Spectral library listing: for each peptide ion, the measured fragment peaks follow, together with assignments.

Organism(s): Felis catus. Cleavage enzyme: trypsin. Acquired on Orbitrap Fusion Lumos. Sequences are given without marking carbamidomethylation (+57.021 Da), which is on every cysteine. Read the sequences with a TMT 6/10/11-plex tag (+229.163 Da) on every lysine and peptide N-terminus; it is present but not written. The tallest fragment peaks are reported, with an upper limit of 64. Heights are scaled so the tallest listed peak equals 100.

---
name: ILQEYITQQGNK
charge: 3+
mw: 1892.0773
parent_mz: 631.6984
data:
  - mass: 101.071
    i: 6
    ion: "imm(Q)"
  - mass: 110.071
    i: 9
  - mass: 119.081
    i: 4
  - mass: 120.080
    i: 10
  - mass: 136.075
    i: 48
    ion: "imm(Y)"
  - mass: 175.118
    i: 5
  - mass: 212.102
    i: 5
    ion: "TQ-18 internal"
  - mass: 230.113
    i: 14
    ion: "TQ internal"
  - mass: 230.169
    i: 42
    ion: "intact tag"
  - mass: 240.097
    i: 6
  - mass: 241.081
    i: 5
  - mass: 257.123
    i: 4
    ion: "QQ internal"
  - mass: 257.170
    i: 11
  - mass: 305.696
    i: 20
  - mass: 315.258
    i: 5
    ion: "a1"
  - mass: 329.198
    i: 6
  - mass: 330.269
    i: 4
  - mass: 341.144
    i: 5
  - mass: 343.253
    i: 10
    ion: "b1"
  - mass: 357.222
    i: 5
  - mass: 376.274
    i: 47
    ion: "y1"
  - mass: 388.275
    i: 5
  - mass: 393.227
    i: 5
  - mass: 456.337
    i: 19
    ion: "b2"
  - mass: 490.316
    i: 14
    ion: "y2"
  - mass: 513.333
    i: 16
  - mass: 530.312
    i: 6
    ion: "y3-17"
  - mass: 546.323
    i: 5
  - mass: 547.338
    i: 67
    ion: "y3"
  - mass: 563.338
    i: 6
  - mass: 584.395
    i: 22
    ion: "b3"
  - mass: 586.337
    i: 7
  - mass: 610.385
    i: 27
  - mass: 610.728
    i: 6
  - mass: 619.365
    i: 7
  - mass: 634.373
    i: 16
  - mass: 657.386
    i: 5
    ion: "y4-18"
  - mass: 658.370
    i: 13
    ion: "y4-17"
  - mass: 675.395
    i: 36
    ion: "y4"
  - mass: 685.444
    i: 9
    ion: "a4"
  - mass: 713.436
    i: 100
    ion: "b4"
  - mass: 747.455
    i: 13
  - mass: 785.425
    i: 4
  - mass: 786.425
    i: 5
    ion: "y5-17"
  - mass: 803.453
    i: 11
    ion: "y5"
  - mass: 804.446
    i: 4
  - mass: 812.427
    i: 5
  - mass: 848.504
    i: 19
    ion: "a5"
  - mass: 869.470
    i: 5
  - mass: 875.496
    i: 4
  - mass: 876.497
    i: 93
    ion: "b5"
  - mass: 885.483
    i: 5
  - mass: 887.473
    i: 5
    ion: "y6-17"
  - mass: 904.504
    i: 19
    ion: "y6"
  - mass: 961.587
    i: 7
    ion: "a6"
  - mass: 989.580
    i: 27
    ion: "b6"
  - mass: 1020.552
    i: 10
  - mass: 1021.555
    i: 10
  - mass: 1035.539
    i: 5
  - mass: 1072.619
    i: 4
    ion: "b7-18"
  - mass: 1090.630
    i: 8
    ion: "b7"
  - mass: 1104.615
    i: 6
  - mass: 1107.633
    i: 6
  - mass: 1119.625
    i: 5
ID confidence: almost certain, 99%

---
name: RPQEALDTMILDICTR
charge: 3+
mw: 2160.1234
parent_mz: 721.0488
data:
  - mass: 102.055
    i: 6
    ion: "imm(E)"
  - mass: 110.071
    i: 27
  - mass: 120.080
    i: 18
  - mass: 175.118
    i: 17
    ion: "y1"
  - mass: 178.241
    i: 7
  - mass: 213.086
    i: 10
  - mass: 230.170
    i: 26
    ion: "intact tag"
  - mass: 245.076
    i: 9
  - mass: 269.106
    i: 8
  - mass: 342.129
    i: 8
  - mass: 342.202
    i: 6
    ion: "ILD internal"
  - mass: 352.197
    i: 16
  - mass: 356.718
    i: 7
  - mass: 370.215
    i: 6
  - mass: 370.716
    i: 16
    ion: "b4^2+"
  - mass: 376.274
    i: 12
  - mass: 392.236
    i: 13
  - mass: 406.235
    i: 7
    ion: "b5^2+"
  - mass: 419.169
    i: 9
    ion: "y3-17"
  - mass: 436.196
    i: 6
    ion: "y3"
  - mass: 448.779
    i: 10
  - mass: 462.776
    i: 10
    ion: "b6^2+"
  - mass: 464.275
    i: 6
  - mass: 484.296
    i: 6
  - mass: 519.789
    i: 11
  - mass: 520.290
    i: 100
    ion: "b7^2+"
  - mass: 549.281
    i: 50
    ion: "y4"
  - mass: 556.817
    i: 6
  - mass: 561.808
    i: 11
    ion: "b8-18^2+"
  - mass: 566.273
    i: 7
  - mass: 570.813
    i: 51
    ion: "b8^2+"
  - mass: 584.285
    i: 6
  - mass: 622.340
    i: 10
  - mass: 627.327
    i: 10
    ion: "b9-18^2+"
  - mass: 629.345
    i: 7
  - mass: 636.334
    i: 40
    ion: "b9^2+"
  - mass: 664.307
    i: 37
    ion: "y5"
  - mass: 692.876
    i: 18
    ion: "b10^2+"
  - mass: 695.881
    i: 6
  - mass: 700.381
    i: 7
  - mass: 713.344
    i: 8
  - mass: 715.042
    i: 7
    ion: "p-18^3+"
  - mass: 723.397
    i: 10
    ion: "b4-17"
  - mass: 731.351
    i: 7
  - mass: 777.390
    i: 55
    ion: "y6"
  - mass: 794.435
    i: 8
    ion: "b5-17"
  - mass: 806.931
    i: 25
    ion: "b12^2+"
  - mass: 860.460
    i: 18
  - mass: 882.457
    i: 9
  - mass: 890.474
    i: 34
    ion: "y7"
  - mass: 910.975
    i: 20
  - mass: 966.495
    i: 13
  - mass: 975.006
    i: 9
  - mass: 975.503
    i: 16
  - mass: 1002.500
    i: 12
  - mass: 1021.515
    i: 17
    ion: "y8"
  - mass: 1039.569
    i: 10
    ion: "b7"
  - mass: 1100.558
    i: 11
  - mass: 1101.060
    i: 18
  - mass: 1122.564
    i: 29
    ion: "y9"
  - mass: 1140.618
    i: 9
    ion: "b8"
  - mass: 1237.589
    i: 10
    ion: "y10"
  - mass: 1243.659
    i: 9
    ion: "a9"
  - mass: 1271.659
    i: 9
    ion: "b9"
ID confidence: almost certain, 99%

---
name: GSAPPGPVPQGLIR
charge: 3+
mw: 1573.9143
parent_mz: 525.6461
data:
  - mass: 101.071
    i: 1
    ion: "imm(Q)"
  - mass: 110.071
    i: 4
  - mass: 115.086
    i: 2
  - mass: 120.081
    i: 3
  - mass: 169.133
    i: 16
  - mass: 175.119
    i: 7
    ion: "y1"
  - mass: 226.118
    i: 5
    ion: "PQ internal"
  - mass: 230.170
    i: 6
    ion: "intact tag"
  - mass: 244.165
    i: 2
  - mass: 252.134
    i: 4
    ion: "PPG internal"
  - mass: 271.176
    i: 1
    ion: "y2-17"
  - mass: 271.660
    i: 9
  - mass: 283.140
    i: 3
    ion: "PQG internal"
  - mass: 300.170
    i: 2
  - mass: 320.186
    i: 2
  - mass: 323.207
    i: 3
  - mass: 333.700
    i: 2
    ion: "y6-17^2+"
  - mass: 334.699
    i: 2
  - mass: 339.692
    i: 3
  - mass: 342.213
    i: 18
    ion: "y6^2+"
  - mass: 346.228
    i: 2
    ion: "a2"
  - mass: 348.697
    i: 10
  - mass: 349.695
    i: 1
  - mass: 351.205
    i: 1
  - mass: 368.229
    i: 4
  - mass: 374.223
    i: 9
    ion: "b2"
  - mass: 376.275
    i: 6
  - mass: 383.228
    i: 1
  - mass: 396.223
    i: 5
    ion: "PQGL internal"
  - mass: 417.265
    i: 12
    ion: "a3"
  - mass: 420.260
    i: 6
  - mass: 423.755
    i: 1
  - mass: 427.250
    i: 2
    ion: "b3-18"
  - mass: 445.260
    i: 69
    ion: "b3"
  - mass: 448.254
    i: 3
    ion: "PPGPV internal"
  - mass: 458.308
    i: 10
    ion: "y4"
  - mass: 475.237
    i: 3
  - mass: 489.359
    i: 1
  - mass: 498.324
    i: 1
  - mass: 509.307
    i: 2
    ion: "PQGLI internal"
  - mass: 517.312
    i: 1
    ion: "y10^2+"
  - mass: 542.313
    i: 10
    ion: "b4"
  - mass: 561.324
    i: 2
  - mass: 565.837
    i: 5
    ion: "y11^2+"
  - mass: 569.342
    i: 2
    ion: "y5-17"
  - mass: 586.366
    i: 9
    ion: "y5"
  - mass: 609.360
    i: 4
  - mass: 658.893
    i: 2
  - mass: 662.325
    i: 2
  - mass: 663.331
    i: 2
  - mass: 665.410
    i: 2
  - mass: 666.393
    i: 5
    ion: "y6-17"
  - mass: 668.392
    i: 7
    ion: "a6"
  - mass: 683.419
    i: 100
    ion: "y6"
  - mass: 695.386
    i: 2
  - mass: 696.387
    i: 80
    ion: "b6"
  - mass: 782.485
    i: 6
    ion: "y7"
  - mass: 852.412
    i: 2
  - mass: 864.510
    i: 4
    ion: "a8"
  - mass: 879.539
    i: 13
    ion: "y8"
  - mass: 892.511
    i: 4
    ion: "b8"
  - mass: 894.535
    i: 2
  - mass: 936.561
    i: 15
    ion: "y9"
  - mass: 1033.610
    i: 13
    ion: "y10"
ID confidence: almost certain, 99%

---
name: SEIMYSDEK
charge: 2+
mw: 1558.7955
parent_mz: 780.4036
data:
  - mass: 110.071
    i: 36
  - mass: 175.118
    i: 12
  - mass: 175.156
    i: 8
  - mass: 185.165
    i: 9
  - mass: 213.160
    i: 9
  - mass: 230.170
    i: 92
    ion: "intact tag"
  - mass: 251.102
    i: 10
  - mass: 251.151
    i: 9
  - mass: 300.191
    i: 16
  - mass: 301.208
    i: 8
  - mass: 313.954
    i: 11
  - mass: 317.201
    i: 17
    ion: "b1"
  - mass: 317.415
    i: 8
  - mass: 321.403
    i: 9
  - mass: 365.227
    i: 9
  - mass: 372.452
    i: 9
  - mass: 376.275
    i: 56
    ion: "y1"
  - mass: 401.948
    i: 9
  - mass: 434.440
    i: 9
  - mass: 435.256
    i: 17
  - mass: 436.230
    i: 12
  - mass: 446.244
    i: 40
    ion: "b2"
  - mass: 473.325
    i: 12
  - mass: 496.197
    i: 9
  - mass: 505.210
    i: 9
  - mass: 505.318
    i: 74
    ion: "y2"
  - mass: 510.771
    i: 9
  - mass: 530.350
    i: 17
  - mass: 531.336
    i: 10
    ion: "a3"
  - mass: 551.807
    i: 12
  - mass: 559.327
    i: 22
    ion: "b3"
  - mass: 595.329
    i: 9
  - mass: 614.538
    i: 11
  - mass: 618.401
    i: 22
  - mass: 653.346
    i: 13
  - mass: 662.324
    i: 100
  - mass: 667.346
    i: 12
  - mass: 674.358
    i: 19
  - mass: 690.369
    i: 37
    ion: "b4"
  - mass: 707.373
    i: 17
    ion: "y4"
  - mass: 732.444
    i: 39
  - mass: 742.415
    i: 12
  - mass: 746.164
    i: 9
  - mass: 771.401
    i: 17
    ion: "p-18^2+"
  - mass: 776.397
    i: 11
  - mass: 838.937
    i: 12
  - mass: 853.429
    i: 18
    ion: "b5"
  - mass: 869.503
    i: 21
  - mass: 870.436
    i: 22
    ion: "y5"
  - mass: 879.943
    i: 14
  - mass: 984.526
    i: 15
  - mass: 1001.473
    i: 17
    ion: "y6"
  - mass: 1013.478
    i: 12
  - mass: 1020.002
    i: 13
  - mass: 1055.489
    i: 39
    ion: "b7"
  - mass: 1091.047
    i: 13
  - mass: 1092.543
    i: 17
  - mass: 1097.586
    i: 10
  - mass: 1114.565
    i: 20
    ion: "y7"
  - mass: 1167.673
    i: 9
  - mass: 1330.642
    i: 14
  - mass: 1401.674
    i: 18
  - mass: 1402.673
    i: 40
  - mass: 1405.677
    i: 26
ID confidence: almost certain, 99%